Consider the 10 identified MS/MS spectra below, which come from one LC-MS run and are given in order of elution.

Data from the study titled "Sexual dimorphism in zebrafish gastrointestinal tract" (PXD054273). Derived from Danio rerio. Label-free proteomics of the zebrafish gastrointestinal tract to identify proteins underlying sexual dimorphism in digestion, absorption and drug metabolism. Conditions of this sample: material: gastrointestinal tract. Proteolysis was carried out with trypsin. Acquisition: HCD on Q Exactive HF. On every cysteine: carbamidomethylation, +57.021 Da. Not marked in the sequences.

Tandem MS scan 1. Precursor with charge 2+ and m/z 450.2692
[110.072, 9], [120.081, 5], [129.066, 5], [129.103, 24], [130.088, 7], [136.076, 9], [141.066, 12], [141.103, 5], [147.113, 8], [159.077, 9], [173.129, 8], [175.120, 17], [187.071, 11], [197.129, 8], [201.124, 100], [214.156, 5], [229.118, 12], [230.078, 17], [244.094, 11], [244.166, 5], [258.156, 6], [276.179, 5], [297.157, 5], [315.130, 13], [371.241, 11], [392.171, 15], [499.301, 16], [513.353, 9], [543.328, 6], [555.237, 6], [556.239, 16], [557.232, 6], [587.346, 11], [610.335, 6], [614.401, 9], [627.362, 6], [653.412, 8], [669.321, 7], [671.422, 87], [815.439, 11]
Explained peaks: 147.113 -> y1 +K | 244.166 -> y2 +P | 513.353 -> y4 +LR | 614.401 -> y5 +T | 671.422 -> y6 +G | 229.118 -> b2 +DI | 129.103 -> y1-H2O | 130.088 -> y1-NH3 | 653.412 -> y6-H2O | 201.124 -> a2 | 141.066 -> GT-H2O internal | 159.077 -> GT internal | 371.241 -> TLR internal
First choice: DIGTLRPK
P(correct): 0.99
Formula: C39H70N12O12
Theoretical neutral mass: 898.5236 Da
Precursor mass error: +0.3 ppm
Order taken from the database: D1-I2, L5-R6

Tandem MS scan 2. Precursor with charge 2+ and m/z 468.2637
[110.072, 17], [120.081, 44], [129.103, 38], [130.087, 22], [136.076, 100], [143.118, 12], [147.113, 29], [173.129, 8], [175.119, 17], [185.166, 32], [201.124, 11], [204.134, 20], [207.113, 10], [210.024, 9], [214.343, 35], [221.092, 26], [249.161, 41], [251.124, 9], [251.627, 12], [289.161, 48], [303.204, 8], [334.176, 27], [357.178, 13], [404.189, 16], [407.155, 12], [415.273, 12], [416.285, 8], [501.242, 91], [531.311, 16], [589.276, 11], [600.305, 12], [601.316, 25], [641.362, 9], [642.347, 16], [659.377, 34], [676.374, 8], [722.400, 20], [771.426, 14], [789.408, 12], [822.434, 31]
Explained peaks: 147.113 -> y1 +K | 204.134 -> y2 +G | 303.204 -> y3 +V | 416.285 -> y4 +L | 531.311 -> y5 +D | 659.377 -> y6 +Q | 822.434 -> y7 +Y | 789.408 -> b7 | 129.103 -> y1-H2O | 130.087 -> y1-NH3 | 641.362 -> y6-H2O | 642.347 -> y6-NH3 | 249.161 -> a2 | 357.178 -> QDL internal | 407.155 -> YQD internal | 136.076 -> imm Y
First choice: IYQDLVGK
P(correct): 0.99
Formula: C43H70N10O13
Theoretical neutral mass: 934.5124 Da
Precursor mass error: +0.5 ppm
Order taken from the database: none

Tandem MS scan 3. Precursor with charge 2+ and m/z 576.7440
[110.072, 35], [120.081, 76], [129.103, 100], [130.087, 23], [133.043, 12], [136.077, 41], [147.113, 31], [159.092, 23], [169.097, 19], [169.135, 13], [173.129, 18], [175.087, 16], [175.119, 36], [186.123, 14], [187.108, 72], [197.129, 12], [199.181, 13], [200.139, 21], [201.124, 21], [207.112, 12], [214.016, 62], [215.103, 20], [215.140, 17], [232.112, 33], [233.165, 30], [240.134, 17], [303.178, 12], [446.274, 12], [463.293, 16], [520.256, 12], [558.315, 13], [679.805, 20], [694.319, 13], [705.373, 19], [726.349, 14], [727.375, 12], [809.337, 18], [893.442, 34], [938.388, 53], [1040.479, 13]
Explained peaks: 175.119 -> y1 +R | 303.178 -> y2 +Q | 694.319 -> y5 +DFE | 809.337 -> y6 +D | 938.388 -> y7 +E | 215.103 -> b2 +DV | 187.108 -> a2 | 120.081 -> imm F
First choice: DVEDDFEQR
P(correct): 0.99
Formula: C47H69N13O21
Theoretical neutral mass: 1151.4731 Da
Precursor mass error: +0.3 ppm
Order taken from the database: D1-V2, D5-E7

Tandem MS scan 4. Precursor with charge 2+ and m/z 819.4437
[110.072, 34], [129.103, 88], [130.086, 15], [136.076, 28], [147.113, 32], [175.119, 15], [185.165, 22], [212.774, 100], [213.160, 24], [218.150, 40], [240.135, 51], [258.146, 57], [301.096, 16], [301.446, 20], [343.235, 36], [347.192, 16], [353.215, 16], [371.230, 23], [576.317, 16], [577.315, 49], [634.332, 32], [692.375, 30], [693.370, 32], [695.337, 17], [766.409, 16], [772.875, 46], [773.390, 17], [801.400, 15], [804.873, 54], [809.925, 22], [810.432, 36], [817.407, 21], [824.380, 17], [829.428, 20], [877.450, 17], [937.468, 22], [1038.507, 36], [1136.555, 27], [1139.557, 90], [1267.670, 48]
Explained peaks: 147.113 -> y1 +K | 218.150 -> y2 +A | 347.192 -> y3 +E | 695.337 -> y6 +NAY | 824.380 -> y7 +E | 937.468 -> y8 +I | 1038.507 -> y9 +T | 1139.557 -> y10 +T | 1267.670 -> y11 +K | 634.332 -> y11^2 | 258.146 -> b3 +VSA | 371.230 -> b4 +I | 129.103 -> y1-H2O | 130.086 -> y1-NH3 | 240.135 -> b3-H2O | 353.215 -> b4-H2O | 343.235 -> a4 | 810.432 -> p-H2O^2 | 136.076 -> imm Y
First choice: VSAIKTTIENAYEAK
P(correct): 0.99
Formula: C72H120N18O25
Theoretical neutral mass: 1636.8672 Da
Precursor mass error: +3.4 ppm
Order taken from the database: V1-A3, N10-Y12

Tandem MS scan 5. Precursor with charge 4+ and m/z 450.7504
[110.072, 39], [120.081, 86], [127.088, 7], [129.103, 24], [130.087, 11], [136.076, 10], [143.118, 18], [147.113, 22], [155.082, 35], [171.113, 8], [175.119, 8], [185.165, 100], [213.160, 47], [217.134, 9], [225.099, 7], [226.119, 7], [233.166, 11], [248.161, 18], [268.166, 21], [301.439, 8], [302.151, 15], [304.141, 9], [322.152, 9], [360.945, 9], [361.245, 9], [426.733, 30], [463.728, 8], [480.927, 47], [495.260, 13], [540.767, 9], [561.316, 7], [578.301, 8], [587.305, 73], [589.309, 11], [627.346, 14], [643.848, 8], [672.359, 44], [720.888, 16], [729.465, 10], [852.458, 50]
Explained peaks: 147.113 -> y1 +K | 248.161 -> y2 +T | 361.245 -> y3 +L | 627.346 -> y5 +HE | 852.458 -> y7 +PQ | 426.733 -> y7^2 | 495.260 -> y8^2 +H | 587.305 -> y10^2 +PS | 643.848 -> y11^2 +L | 672.359 -> y12^2 +G | 720.888 -> y13^2 +P | 480.927 -> y13^3 | 360.945 -> y13^4 | 213.160 -> b2 +VI | 129.103 -> y1-H2O | 130.087 -> y1-NH3 | 578.301 -> y10-H2O^2 | 185.165 -> a2 | 127.088 -> PG-CO internal | 143.118 -> GL-CO internal | 155.082 -> PG internal | 171.113 -> GL internal | 225.099 -> SH internal | 226.119 -> PQ internal | 268.166 -> PGL internal | 302.151 -> FPG internal | 304.141 -> PSH-H2O internal | 322.152 -> PSH internal | 589.309 -> PGLPSH internal | 110.072 -> imm H | 120.081 -> imm F
First choice: VIFPGLPSHPQHELTK
P(correct): 0.99
Formula: C84H130N22O22
Theoretical neutral mass: 1798.9730 Da
Precursor mass error: -0.3 ppm
Order taken from the database: V1-I2, P7-S8, P10-Q11, H12-E13

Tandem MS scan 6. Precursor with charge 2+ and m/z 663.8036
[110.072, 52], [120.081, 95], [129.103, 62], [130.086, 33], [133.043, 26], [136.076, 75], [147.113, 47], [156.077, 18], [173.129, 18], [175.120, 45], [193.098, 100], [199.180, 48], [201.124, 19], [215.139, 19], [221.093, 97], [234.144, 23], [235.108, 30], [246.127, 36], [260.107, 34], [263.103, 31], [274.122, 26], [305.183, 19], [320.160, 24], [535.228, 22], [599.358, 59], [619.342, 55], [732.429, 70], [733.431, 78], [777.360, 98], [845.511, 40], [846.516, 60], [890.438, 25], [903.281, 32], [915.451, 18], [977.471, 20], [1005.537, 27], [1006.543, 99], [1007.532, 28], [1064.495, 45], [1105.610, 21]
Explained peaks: 175.120 -> y1 +R | 535.228 -> y4 +EAC | 777.360 -> y6 +LE | 890.438 -> y7 +I | 977.471 -> y8 +S | 1064.495 -> y9 +S | 263.103 -> b2 +FD | 235.108 -> a2 | 120.081 -> imm F | 133.043 -> imm C(cam)
First choice: FDSSILEEACR
P(correct): 0.99
Formula: C55H87N15O21S
Theoretical neutral mass: 1325.5922 Da
Precursor mass error: +0.4 ppm
Order taken from the database: F1-D2, L6-E7, E8-C10
Likely interfering peptide: GYVCIITNVASK (2+, m/z 662.85): 147.113 -> y1 | 221.093 -> b2 | 234.144 -> y2 | 305.183 -> y3 | 320.160 -> b3 | 619.342 -> y6 | 732.429 -> y7 | 845.511 -> y8 | 1005.537 -> y9

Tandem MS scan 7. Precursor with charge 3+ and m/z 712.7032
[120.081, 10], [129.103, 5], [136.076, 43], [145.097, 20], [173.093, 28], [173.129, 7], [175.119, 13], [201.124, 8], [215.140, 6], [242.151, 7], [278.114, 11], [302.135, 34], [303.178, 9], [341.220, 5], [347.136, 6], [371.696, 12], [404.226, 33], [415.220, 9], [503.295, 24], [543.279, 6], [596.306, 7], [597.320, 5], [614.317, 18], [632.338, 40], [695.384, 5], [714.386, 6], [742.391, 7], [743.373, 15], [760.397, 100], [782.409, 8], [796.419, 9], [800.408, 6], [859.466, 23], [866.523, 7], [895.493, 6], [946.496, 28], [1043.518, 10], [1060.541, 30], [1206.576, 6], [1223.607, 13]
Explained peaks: 175.119 -> y1 +R | 303.178 -> y2 +Q | 404.226 -> y3 +T | 503.295 -> y4 +V | 632.338 -> y5 +E | 760.397 -> y6 +Q | 859.466 -> y7 +V | 946.496 -> y8 +S | 1060.541 -> y9 +N | 1223.607 -> y10 +Y | 173.093 -> b2 +TA | 302.135 -> b3 +E | 415.220 -> b4 +I | 543.279 -> b5 +Q | 614.317 -> b6 +A | 742.391 -> y6-H2O | 743.373 -> y6-NH3 | 371.696 -> y6-H2O^2 | 1043.518 -> y9-NH3 | 1206.576 -> y10-NH3 | 596.306 -> b6-H2O | 782.409 -> b8-H2O | 895.493 -> b9-H2O | 145.097 -> a2 | 173.129 -> SL-CO internal | 201.124 -> SL internal | 242.151 -> IQ internal | 278.114 -> YN internal | 136.076 -> imm Y
First choice: TAEIQAVSLYNSVQEVTQR
P(correct): 0.99
Formula: C91H150N26O33
Theoretical neutral mass: 2135.0859 Da
Precursor mass error: +0.9 ppm
Order taken from the database: T1-A2, V7-L9

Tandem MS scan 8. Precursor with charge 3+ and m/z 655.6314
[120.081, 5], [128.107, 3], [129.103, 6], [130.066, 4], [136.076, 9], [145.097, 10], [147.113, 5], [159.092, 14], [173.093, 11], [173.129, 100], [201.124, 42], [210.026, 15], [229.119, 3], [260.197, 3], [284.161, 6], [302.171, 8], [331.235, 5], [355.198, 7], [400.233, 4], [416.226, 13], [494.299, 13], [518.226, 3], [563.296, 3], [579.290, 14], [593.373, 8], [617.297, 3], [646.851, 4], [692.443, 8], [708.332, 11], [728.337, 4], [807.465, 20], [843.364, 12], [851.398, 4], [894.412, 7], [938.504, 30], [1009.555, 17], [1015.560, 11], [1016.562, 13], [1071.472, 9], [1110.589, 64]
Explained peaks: 416.226 -> y4 | 579.290 -> y5 +Y | 708.332 -> y6 +E | 894.412 -> y7 +W | 728.337 -> b7 | 843.364 -> b8 +D | 1071.472 -> b10 +LD | 120.081 -> imm F | 136.076 -> imm Y | 159.092 -> imm W
First choice: THGFDGLDLDWEYPGSR
P(correct): 0.90
Formula: C88H121N23O29
Theoretical neutral mass: 1963.8701 Da
Precursor mass error: +1.2 ppm
Order taken from the database: T1-L7, L9-D10, P14-R17
Likely interfering peptide: TVTAMDVVYALK (2+, m/z 655.85): 147.113 -> y1 | 201.124 -> b2 | 260.197 -> y2 | 302.171 -> b3 | 331.235 -> y3 | 494.299 -> y4 | 807.465 -> y7 | 938.504 -> y8 | 1110.589 -> y10

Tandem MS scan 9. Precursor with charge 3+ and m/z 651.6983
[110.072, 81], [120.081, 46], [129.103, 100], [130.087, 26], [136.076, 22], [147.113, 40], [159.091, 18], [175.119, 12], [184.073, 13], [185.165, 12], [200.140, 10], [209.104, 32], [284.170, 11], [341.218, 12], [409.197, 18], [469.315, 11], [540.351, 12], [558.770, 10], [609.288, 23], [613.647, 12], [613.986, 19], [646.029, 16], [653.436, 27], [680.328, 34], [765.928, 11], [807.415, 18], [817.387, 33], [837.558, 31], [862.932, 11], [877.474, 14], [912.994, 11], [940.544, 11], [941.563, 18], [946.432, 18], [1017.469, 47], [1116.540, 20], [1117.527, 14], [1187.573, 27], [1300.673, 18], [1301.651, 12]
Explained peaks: 147.113 -> y1 +K | 609.288 -> y5 | 680.328 -> y6 +A | 817.387 -> y7 +H | 409.197 -> y7^2 | 946.432 -> y8 +E | 1017.469 -> y9 +A | 1116.540 -> y10 +V | 558.770 -> y10^2 | 1187.573 -> y11 +A | 1300.673 -> y12 +L | 877.474 -> y17^2 | 912.994 -> y18^2 +A | 200.140 -> b2 +KA | 469.315 -> b5 +GLV | 540.351 -> b6 +A | 653.436 -> b7 +L | 837.558 -> b9 +LA | 765.928 -> b16^2 | 129.103 -> y1-H2O | 130.087 -> y1-NH3 | 646.029 -> p-NH3^3 | 209.104 -> HA internal | 341.218 -> AGLV internal | 110.072 -> imm H | 120.081 -> imm F
First choice: KAGLVALLAVAEHAGEFEK
P(correct): 0.99
Formula: C89H145N23O26
Theoretical neutral mass: 1952.0731 Da
Precursor mass error: -0.0 ppm
Order taken from the database: G3-V5, G15-E16, F17-E18

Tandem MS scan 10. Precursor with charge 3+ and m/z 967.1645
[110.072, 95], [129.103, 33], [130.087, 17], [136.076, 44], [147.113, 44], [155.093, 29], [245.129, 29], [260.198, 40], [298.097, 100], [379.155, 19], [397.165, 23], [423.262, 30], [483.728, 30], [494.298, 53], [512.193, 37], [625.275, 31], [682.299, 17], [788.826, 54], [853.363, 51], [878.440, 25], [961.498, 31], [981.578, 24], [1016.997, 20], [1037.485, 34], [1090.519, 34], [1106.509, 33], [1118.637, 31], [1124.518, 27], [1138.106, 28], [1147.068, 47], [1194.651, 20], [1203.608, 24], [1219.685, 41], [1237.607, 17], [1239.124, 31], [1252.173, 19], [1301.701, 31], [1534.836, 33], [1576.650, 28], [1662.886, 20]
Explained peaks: 147.113 -> y1 +K | 260.198 -> y2 +L | 423.262 -> y3 +Y | 494.298 -> y4 +A | 981.578 -> y8 | 1118.637 -> y9 +H | 1219.685 -> y10 +T | 1534.836 -> y13 +SDI | 1662.886 -> y14 +Q | 1138.106 -> y21^2 | 1194.651 -> y22^2 +L | 1252.173 -> y23^2 +D | 1301.701 -> y24^2 +V | 298.097 -> b2 +HC | 397.165 -> b3 +V | 512.193 -> b4 +D | 625.275 -> b5 +L | 682.299 -> b6 +G | 853.363 -> b8 +GN | 483.728 -> b9^2 +L | 1037.485 -> b10 +A | 1124.518 -> b11 +S | 1237.607 -> b12 +I | 1090.519 -> b20^2 | 1147.068 -> b21^2 +L | 1203.608 -> b22^2 +I | 1239.124 -> b23^2 +A | 129.103 -> y1-H2O | 130.087 -> y1-NH3 | 379.155 -> b3-H2O | 1106.509 -> b11-H2O | 961.498 -> p-NH3^3 | 110.072 -> imm H | 136.076 -> imm Y
First choice: HCVDLGGNLASIQSDITHNFLIAYLK
P(correct): 0.99
Formula: C129H203N35O39S
Theoretical neutral mass: 2898.4698 Da
Precursor mass error: +0.6 ppm
Order taken from the database: H1-C2, G7-N8, S14-I16, N19-F20